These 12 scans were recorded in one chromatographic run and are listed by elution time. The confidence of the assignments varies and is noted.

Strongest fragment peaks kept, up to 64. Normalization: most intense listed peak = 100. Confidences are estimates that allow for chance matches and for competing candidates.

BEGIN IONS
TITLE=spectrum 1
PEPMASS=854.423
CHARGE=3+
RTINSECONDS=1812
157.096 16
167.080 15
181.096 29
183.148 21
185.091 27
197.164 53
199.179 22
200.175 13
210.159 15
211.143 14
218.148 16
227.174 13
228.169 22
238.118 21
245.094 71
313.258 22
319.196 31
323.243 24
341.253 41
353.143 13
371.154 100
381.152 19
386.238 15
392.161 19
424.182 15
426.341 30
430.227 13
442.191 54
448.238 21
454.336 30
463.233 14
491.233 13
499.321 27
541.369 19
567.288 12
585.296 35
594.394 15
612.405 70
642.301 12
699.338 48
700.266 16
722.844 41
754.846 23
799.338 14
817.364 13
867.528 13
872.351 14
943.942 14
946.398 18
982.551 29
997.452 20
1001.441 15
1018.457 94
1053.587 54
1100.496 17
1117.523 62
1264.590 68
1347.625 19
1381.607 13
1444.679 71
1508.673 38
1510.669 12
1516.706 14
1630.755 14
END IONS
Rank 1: KVIISAPSADAPM(+15.99)FVM(+31.99)GVNHETAK
Conf.: 75%
Alternatives: KVIISAPSADAP(+15.99)MFVM(+31.99)GVNHETAK - 10%
Positional isomers that this scan does not fully resolve.
Peak annotations (top candidate): 218.148 [y_2 +AK] | 319.196 [y_3 +T] | 448.238 [y_4 +E] | 585.296 [y_5 +H] | 699.338 [y_6 +N] | 1018.457 [y_9 +M(+31.99)GV] | 1117.523 [y_10 +V] | 1264.590 [y_11 +F] | 1508.673 [y_13 +PM(+15.99)] | 754.846 [y_13^2] | 228.169 [b_2 +KV] | 341.253 [b_3 +I] | 454.336 [b_4 +I] | 541.369 [b_5 +S] | 612.405 [b_6 +A] | 867.528 [b_9 +PSA] | 982.551 [b_10 +D] | 1053.587 [b_11 +A] | 430.227 [y_4-18] | 567.288 [y_5-18] | 1100.496 [y_10-17] | 1347.625 [y_12-64] | 1444.679 [y_13-64] | 722.844 [y_13-64^2] | 210.159 [b_2-18] | 211.143 [b_2-17] | 323.243 [b_3-18] | 594.394 [b_6-18] | 200.175 [a_2] | 313.258 [a_3] | 426.341 [a_4] | 157.096 [GV internal] | 167.080 [PS-18 internal] | 185.091 [PS internal] | 199.179 [II-28 internal] | 227.174 [II internal] | 245.094 [PM(+15.99) internal] | 371.154 [PSAD internal] | 381.152 [NHE internal] | 392.161 [PM(+15.99)F internal] | 442.191 [PSADA internal] | 491.233 [PM(+15.99)FV internal]

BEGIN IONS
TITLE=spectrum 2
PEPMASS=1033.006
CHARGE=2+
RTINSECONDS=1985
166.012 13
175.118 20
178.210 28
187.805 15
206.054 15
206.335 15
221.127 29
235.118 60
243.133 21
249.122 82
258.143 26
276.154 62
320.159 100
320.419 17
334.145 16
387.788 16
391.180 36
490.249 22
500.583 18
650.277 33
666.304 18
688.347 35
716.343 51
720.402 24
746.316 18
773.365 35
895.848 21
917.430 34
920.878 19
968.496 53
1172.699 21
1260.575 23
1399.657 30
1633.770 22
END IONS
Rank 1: TFAIPHGGGGPGVGPIC(+57.02)VN(+0.98)EK
Conf.: 90%
Alternatives: nothing close
Peak annotations: 276.154 [y_2 +EK] | 391.180 [y_3 +N(+0.98)] | 490.249 [y_4 +V] | 650.277 [y_5 +C(+57.02)] | 917.430 [y_8 +GPI] | 249.122 [b_2 +TF] | 320.159 [b_3 +A] | 258.143 [y_2-18] | 221.127 [a_2] | 235.118 [PH internal]

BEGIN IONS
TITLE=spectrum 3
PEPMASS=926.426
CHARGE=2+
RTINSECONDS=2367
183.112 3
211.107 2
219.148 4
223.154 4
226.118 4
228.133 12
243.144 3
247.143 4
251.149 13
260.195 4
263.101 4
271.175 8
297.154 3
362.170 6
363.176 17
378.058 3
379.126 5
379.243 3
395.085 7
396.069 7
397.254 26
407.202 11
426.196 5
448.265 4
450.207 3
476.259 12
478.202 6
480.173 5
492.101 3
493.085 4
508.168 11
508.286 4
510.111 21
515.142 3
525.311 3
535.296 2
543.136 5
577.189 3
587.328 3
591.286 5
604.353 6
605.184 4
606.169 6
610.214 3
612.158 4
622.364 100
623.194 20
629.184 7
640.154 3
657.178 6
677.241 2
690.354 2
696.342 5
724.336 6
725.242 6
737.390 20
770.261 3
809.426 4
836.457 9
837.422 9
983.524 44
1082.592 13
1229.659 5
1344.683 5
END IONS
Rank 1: INC(+47.98)EDFVFVDPQHLK
Conf.: 90%
Alternatives: nothing close
Peak annotations: 260.195 [y_2 +LK] | 397.254 [y_3 +H] | 525.311 [y_4 +Q] | 622.364 [y_5 +P] | 737.390 [y_6 +D] | 836.457 [y_7 +V] | 983.524 [y_8 +F] | 1082.592 [y_9 +V] | 1229.659 [y_10 +F] | 1344.683 [y_11 +D] | 228.133 [b_2 +IN] | 379.126 [b_3 +C(+47.98)] | 508.168 [b_4 +E] | 623.194 [b_5 +D] | 770.261 [b_6 +F] | 379.243 [y_3-18] | 508.286 [y_4-17] | 211.107 [b_2-17] | 605.184 [b_5-18] | 606.169 [b_5-17] | 480.173 [a_4] | 219.148 [FV-28 internal] | 223.154 [HL-28 internal] | 226.118 [PQ internal] | 247.143 [FV internal] | 251.149 [HL internal] | 263.101 [DF internal] | 362.170 [DFV internal] | 363.176 [PQH internal] | 378.058 [C(+47.98)ED-18 internal] | 395.085 [NC(+47.98)E internal] | 396.069 [C(+47.98)ED internal] | 476.259 [PQHL internal] | 478.202 [DPQH internal] | 510.111 [NC(+47.98)ED internal] | 543.136 [C(+47.98)EDF internal]

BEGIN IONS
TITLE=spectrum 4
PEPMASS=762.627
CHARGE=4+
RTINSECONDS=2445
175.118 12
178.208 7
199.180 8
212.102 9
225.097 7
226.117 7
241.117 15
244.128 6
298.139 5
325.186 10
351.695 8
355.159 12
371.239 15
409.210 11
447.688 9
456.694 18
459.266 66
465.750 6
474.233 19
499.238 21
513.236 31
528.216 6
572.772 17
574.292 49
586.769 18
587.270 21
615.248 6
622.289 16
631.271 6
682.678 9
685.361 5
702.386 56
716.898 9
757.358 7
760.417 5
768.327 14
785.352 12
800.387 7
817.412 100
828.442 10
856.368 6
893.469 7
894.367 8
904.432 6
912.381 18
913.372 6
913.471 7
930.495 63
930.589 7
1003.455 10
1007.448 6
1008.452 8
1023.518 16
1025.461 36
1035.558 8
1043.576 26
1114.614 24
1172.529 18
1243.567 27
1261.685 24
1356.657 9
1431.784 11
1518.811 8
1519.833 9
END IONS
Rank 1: no confident match

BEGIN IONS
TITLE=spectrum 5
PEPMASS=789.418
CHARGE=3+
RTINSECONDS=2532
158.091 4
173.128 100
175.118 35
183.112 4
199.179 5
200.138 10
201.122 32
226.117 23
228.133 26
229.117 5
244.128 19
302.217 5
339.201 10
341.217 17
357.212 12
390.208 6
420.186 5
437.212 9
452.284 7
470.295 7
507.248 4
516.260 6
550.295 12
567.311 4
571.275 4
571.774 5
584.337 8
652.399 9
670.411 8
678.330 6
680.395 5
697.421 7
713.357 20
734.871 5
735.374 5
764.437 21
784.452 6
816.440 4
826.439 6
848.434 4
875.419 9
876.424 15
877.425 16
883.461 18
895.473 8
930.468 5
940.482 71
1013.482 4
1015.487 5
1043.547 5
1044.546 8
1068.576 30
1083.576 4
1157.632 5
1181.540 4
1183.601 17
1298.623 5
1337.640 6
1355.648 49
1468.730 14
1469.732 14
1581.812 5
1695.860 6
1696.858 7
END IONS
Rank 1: SILDKINLIGDDKGGLYLFDR as its M+1 isotope
Conf.: 75%
Alternatives: SILDKIN(+0.98)LIGDDKGGLYLFDR - 10%
Either deamidation, or the instrument picked a heavier isotope.
Peak annotations (top candidate): 175.118 [y_1 +R] | 437.212 [y_3 +FD] | 550.295 [y_4 +L] | 713.357 [y_5 +Y] | 826.439 [y_6 +L] | 883.461 [y_7 +G] | 940.482 [y_8 +G] | 1068.576 [y_9 +K] | 1183.601 [y_10 +D] | 1298.623 [y_11 +D] | 1355.648 [y_12 +G] | 678.330 [y_12^2] | 1468.730 [y_13 +I] | 734.871 [y_13^2] | 1581.812 [y_14 +L] | 1695.860 [y_15 +N] | 848.434 [y_15^2] | 201.122 [b_2 +SI] | 670.411 [b_6] | 784.452 [b_7 +N] | 158.091 [y_1-17] | 420.186 [y_3-17] | 1337.640 [y_12-18] | 183.112 [b_2-18] | 652.399 [b_6-18] | 173.128 [a_2] | 200.138 [IN-28 internal] | 228.133 [IN internal] | 229.117 [LD internal] | 244.128 [DK internal] | 341.217 [INL internal] | 357.212 [LDK internal] | 470.295 [ILDK internal] | 735.374 [y_13^2 13C] | 1469.732 [y_13 13C] | 1696.858 [y_15 13C]

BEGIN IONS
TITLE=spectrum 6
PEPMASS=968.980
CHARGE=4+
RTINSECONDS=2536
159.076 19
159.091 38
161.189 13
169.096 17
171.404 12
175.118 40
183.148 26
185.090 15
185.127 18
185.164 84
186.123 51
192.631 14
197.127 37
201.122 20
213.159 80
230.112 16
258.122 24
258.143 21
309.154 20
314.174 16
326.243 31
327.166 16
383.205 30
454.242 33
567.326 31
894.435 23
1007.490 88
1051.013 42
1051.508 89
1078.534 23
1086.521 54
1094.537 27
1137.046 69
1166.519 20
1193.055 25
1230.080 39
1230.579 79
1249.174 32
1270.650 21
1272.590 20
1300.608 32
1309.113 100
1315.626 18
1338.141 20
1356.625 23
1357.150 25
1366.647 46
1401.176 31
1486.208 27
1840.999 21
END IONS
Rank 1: IVLAYEPVWAIGTGETASPEQAQEMHEFIRETIR as its M+1 isotope
Conf.: 90%
Alternatives: nothing close
Peak annotations: 175.118 [y_1 +R] | 894.435 [y_14^2] | 1007.490 [y_16^2 +PE] | 1051.013 [y_17^2 +S] | 1086.521 [y_18^2 +A] | 1137.046 [y_19^2 +T] | 1230.080 [y_21^2 +GE] | 1309.113 [y_23^2 +GT] | 1401.176 [y_25^2 +AI] | 213.159 [b_2 +IV] | 326.243 [b_3 +L] | 186.123 [y_3-18^2] | 1193.055 [y_20-17^2] | 1300.608 [y_23-17^2] | 1357.150 [y_24-17^2] | 185.164 [a_2] | 159.076 [GT internal] | 185.090 [SP internal] | 185.127 [LA internal] | 197.127 [PV internal] | 258.122 [WA internal] | 383.205 [PVW internal] | 454.242 [PVWA internal] | 567.326 [PVWAI internal] | 159.091 [immonium W] | 1051.508 [y_17^2 13C] | 1230.579 [y_21^2 13C]

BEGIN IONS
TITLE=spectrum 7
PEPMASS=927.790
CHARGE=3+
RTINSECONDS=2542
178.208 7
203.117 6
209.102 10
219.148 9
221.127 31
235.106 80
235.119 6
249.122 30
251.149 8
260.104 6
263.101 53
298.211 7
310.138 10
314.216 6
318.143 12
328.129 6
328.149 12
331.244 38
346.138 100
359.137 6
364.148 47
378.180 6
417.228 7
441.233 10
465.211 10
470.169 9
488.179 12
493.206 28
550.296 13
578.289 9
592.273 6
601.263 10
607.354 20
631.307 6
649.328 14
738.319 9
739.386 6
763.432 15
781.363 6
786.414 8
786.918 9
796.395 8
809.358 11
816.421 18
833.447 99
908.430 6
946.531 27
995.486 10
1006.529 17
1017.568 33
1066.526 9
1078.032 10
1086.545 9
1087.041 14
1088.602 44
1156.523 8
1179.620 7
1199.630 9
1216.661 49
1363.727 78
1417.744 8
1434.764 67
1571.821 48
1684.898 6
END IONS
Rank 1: DFTFVC(+57.02)PTELHAFQAALPEFEK(+28.03)R
Conf.: 70%
Alternatives: DFTFVC(+57.02)PTELHAFQAALPEFEKR(+28.03) - 15%
Positional isomers that this scan does not fully resolve.
Peak annotations (top candidate): 331.244 [y_2 +K(+28.03)R] | 607.354 [y_4 +FE] | 833.447 [y_6 +PE] | 417.228 [y_6^2] | 946.531 [y_7 +L] | 1017.568 [y_8 +A] | 1088.602 [y_9 +A] | 1216.661 [y_10 +Q] | 1363.727 [y_11 +F] | 1434.764 [y_12 +A] | 1571.821 [y_13 +H] | 786.414 [y_13^2] | 1684.898 [y_14 +L] | 1006.529 [y_17^2 +PTE] | 1086.545 [y_18^2 +C(+57.02)] | 263.101 [b_2 +DF] | 364.148 [b_3 +T] | 314.216 [y_2-17] | 816.421 [y_6-17] | 1199.630 [y_10-17] | 1417.744 [y_12-17] | 1078.032 [y_18-17^2] | 346.138 [b_3-18] | 493.206 [b_4-18] | 592.273 [b_5-18] | 235.106 [a_2] | 209.102 [HA internal] | 221.127 [FT-28 internal] | 249.122 [FT internal] | 251.149 [LH internal] | 260.104 [VC(+57.02) internal] | 310.138 [PTE-18 internal] | 328.149 [PTE internal] | 359.137 [C(+57.02)PT internal] | 441.233 [PTEL internal] | 488.179 [C(+57.02)PTE internal] | 578.289 [PTELH internal] | 649.328 [PTELHA internal] | 786.918 [y_13^2 13C] | 1087.041 [y_18^2 13C]

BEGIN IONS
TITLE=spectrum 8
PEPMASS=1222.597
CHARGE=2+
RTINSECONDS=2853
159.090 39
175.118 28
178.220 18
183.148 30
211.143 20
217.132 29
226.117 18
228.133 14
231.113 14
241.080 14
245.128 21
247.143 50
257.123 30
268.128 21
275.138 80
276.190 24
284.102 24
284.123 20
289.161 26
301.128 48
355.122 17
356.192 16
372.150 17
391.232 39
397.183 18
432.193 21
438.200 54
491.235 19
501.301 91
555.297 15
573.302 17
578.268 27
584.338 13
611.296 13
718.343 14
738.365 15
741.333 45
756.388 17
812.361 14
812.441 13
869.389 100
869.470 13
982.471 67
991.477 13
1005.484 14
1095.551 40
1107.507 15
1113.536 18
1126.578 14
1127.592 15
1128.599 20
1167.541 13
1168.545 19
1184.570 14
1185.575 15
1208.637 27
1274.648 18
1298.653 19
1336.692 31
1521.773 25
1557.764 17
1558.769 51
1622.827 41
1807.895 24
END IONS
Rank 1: (+26.02)-TFYAQGQTGQQLLLGAYSAMNR
Conf.: 85%
Alternatives: nothing close
Peak annotations: 175.118 [y_1 +R] | 289.161 [y_2 +N] | 491.235 [y_4 +AM] | 578.268 [y_5 +S] | 741.333 [y_6 +Y] | 812.361 [y_7 +A] | 869.389 [y_8 +G] | 982.471 [y_9 +L] | 1095.551 [y_10 +L] | 1208.637 [y_11 +L] | 1336.692 [y_12 +Q] | 1521.773 [y_14 +GQ] | 1622.827 [y_15 +T] | 1807.895 [y_17 +GQ] | 275.138 [b_2 +(+26.02)-TF] | 438.200 [b_3 +Y] | 257.123 [b_2-18] | 1558.769 [b_14-17] | 247.143 [a_2]

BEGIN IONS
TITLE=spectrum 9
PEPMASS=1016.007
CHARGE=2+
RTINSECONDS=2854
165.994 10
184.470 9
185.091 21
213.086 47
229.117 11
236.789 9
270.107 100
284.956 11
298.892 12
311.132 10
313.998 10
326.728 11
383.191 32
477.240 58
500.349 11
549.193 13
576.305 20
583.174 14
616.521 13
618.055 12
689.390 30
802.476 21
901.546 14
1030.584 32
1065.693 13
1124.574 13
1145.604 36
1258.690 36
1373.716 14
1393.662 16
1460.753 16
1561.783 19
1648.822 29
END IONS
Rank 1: (+26.02)-DAGLSTSDIDEVILVGGSTR
Conf.: 85%
Alternatives: nothing close
Peak annotations: 477.240 [y_5] | 576.305 [y_6 +V] | 689.390 [y_7 +L] | 802.476 [y_8 +I] | 901.546 [y_9 +V] | 1030.584 [y_10 +E] | 1145.604 [y_11 +D] | 1258.690 [y_12 +I] | 1373.716 [y_13 +D] | 1460.753 [y_14 +S] | 1561.783 [y_15 +T] | 1648.822 [y_16 +S] | 213.086 [b_2 +(+26.02)-DA] | 270.107 [b_3 +G] | 383.191 [b_4 +L] | 185.091 [a_2] | 229.117 [DI internal]

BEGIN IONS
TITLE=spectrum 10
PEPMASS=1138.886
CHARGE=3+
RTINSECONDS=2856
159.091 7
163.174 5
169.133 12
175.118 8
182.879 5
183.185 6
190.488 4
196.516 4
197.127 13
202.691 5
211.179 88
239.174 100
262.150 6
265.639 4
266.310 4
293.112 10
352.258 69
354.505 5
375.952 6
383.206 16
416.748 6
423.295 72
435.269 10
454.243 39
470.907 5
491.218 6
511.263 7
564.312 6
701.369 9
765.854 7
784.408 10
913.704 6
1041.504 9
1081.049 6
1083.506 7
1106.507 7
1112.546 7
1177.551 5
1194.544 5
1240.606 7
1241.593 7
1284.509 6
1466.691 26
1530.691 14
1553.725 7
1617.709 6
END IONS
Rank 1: (+26.02)-IVLAYEPVWAIGTGETASPEQAQEM(+15.99)HEFIR
Conf.: 40%
Alternatives: nothing close
Peak annotations: 175.118 [y_1 +R] | 435.269 [y_3 +FI] | 564.312 [y_4 +E] | 701.369 [y_5 +H] | 1530.691 [y_12] | 765.854 [y_12^2] | 239.174 [b_2 +(+26.02)-IV] | 352.258 [b_3 +L] | 423.295 [b_4 +A] | 784.408 [y_6-64] | 1041.504 [y_8-64] | 1112.546 [y_9-64] | 1240.606 [y_10-64] | 1466.691 [y_12-64] | 1553.725 [y_13-64] | 211.179 [a_2] | 169.133 [PV-28 internal] | 197.127 [PV internal] | 293.112 [YE internal] | 383.206 [PVW internal] | 454.243 [PVWA internal] | 159.091 [immonium W]

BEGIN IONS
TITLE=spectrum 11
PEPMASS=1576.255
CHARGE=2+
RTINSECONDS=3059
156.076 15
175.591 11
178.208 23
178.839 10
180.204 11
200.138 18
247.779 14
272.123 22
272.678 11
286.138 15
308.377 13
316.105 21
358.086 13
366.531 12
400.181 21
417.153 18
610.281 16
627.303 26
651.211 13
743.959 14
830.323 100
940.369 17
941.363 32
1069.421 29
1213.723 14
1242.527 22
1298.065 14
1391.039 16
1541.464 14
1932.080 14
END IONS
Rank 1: NIQDGVLGDIAPTILELM(+15.99)GVQQPNAMTC(+57.02)H
Conf.: 55%
Alternatives: nothing close
Peak annotations: 156.076 [y_1 +H] | 316.105 [y_2 +C(+57.02)] | 417.153 [y_3 +T] | 830.323 [y_7] | 1242.527 [y_11] | 627.303 [b_6] | 940.369 [y_8-18] | 941.363 [y_8-17] | 1069.421 [y_9-17] | 610.281 [b_6-17] | 200.138 [a_2] | 272.123 [DGV internal] | 286.138 [LGD internal] | 400.181 [QDGV internal]

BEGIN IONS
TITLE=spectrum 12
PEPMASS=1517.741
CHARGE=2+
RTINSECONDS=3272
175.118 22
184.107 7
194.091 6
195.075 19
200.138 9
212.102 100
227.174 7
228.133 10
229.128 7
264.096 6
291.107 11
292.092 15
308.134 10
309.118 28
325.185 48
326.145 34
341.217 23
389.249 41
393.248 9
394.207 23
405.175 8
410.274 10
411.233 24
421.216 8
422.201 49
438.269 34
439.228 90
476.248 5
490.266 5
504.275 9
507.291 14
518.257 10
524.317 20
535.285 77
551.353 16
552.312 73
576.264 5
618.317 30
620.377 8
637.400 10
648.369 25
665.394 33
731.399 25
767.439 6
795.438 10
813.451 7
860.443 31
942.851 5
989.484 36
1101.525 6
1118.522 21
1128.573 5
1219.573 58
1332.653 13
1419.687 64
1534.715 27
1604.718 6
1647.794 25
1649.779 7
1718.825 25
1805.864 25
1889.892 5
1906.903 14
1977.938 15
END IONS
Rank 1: NPNLLIFDEATSALDSITEEEINDTIR as its M+1 isotope
Conf.: 99%
Alternatives: nothing close
Peak annotations: 175.118 [y_1 +R] | 389.249 [y_3 +TI] | 504.275 [y_4 +D] | 618.317 [y_5 +N] | 731.399 [y_6 +I] | 860.443 [y_7 +E] | 989.484 [y_8 +E] | 1118.522 [y_9 +E] | 1219.573 [y_10 +T] | 1332.653 [y_11 +I] | 1419.687 [y_12 +S] | 1534.715 [y_13 +D] | 1647.794 [y_14 +L] | 1718.825 [y_15 +A] | 1805.864 [y_16 +S] | 1906.903 [y_17 +T] | 1977.938 [y_18 +A] | 212.102 [b_2 +NP] | 326.145 [b_3 +N] | 439.228 [b_4 +L] | 552.312 [b_5 +L] | 665.394 [b_6 +I] | 1889.892 [y_17-17] | 194.091 [b_2-18] | 195.075 [b_2-17] | 308.134 [b_3-18] | 309.118 [b_3-17] | 421.216 [b_4-18] | 422.201 [b_4-17] | 535.285 [b_5-17] | 648.369 [b_6-17] | 795.438 [b_7-17] | 184.107 [a_2] | 411.233 [a_4] | 524.317 [a_5] | 637.400 [a_6] | 200.138 [NL-28 internal] | 227.174 [LL internal] | 228.133 [NL internal] | 325.185 [PNL internal] | 341.217 [NLL internal] | 438.269 [PNLL internal] | 551.353 [PNLLI internal]

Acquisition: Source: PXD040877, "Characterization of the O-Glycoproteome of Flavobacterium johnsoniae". Material from Flavobacterium johnsoniae UW101 was analysed. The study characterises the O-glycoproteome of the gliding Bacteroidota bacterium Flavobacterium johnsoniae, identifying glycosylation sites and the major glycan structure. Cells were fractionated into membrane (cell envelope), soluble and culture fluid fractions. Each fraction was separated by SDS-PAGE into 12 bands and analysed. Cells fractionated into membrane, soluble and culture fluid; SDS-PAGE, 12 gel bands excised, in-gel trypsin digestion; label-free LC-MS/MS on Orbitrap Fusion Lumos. Experimental condition: strain: UW101; material: soluble fraction; extract: SDS-PAGE gel bands, trypsin digest. Digestion protease: trypsin. Acquisition instrument: Orbitrap Fusion Lumos.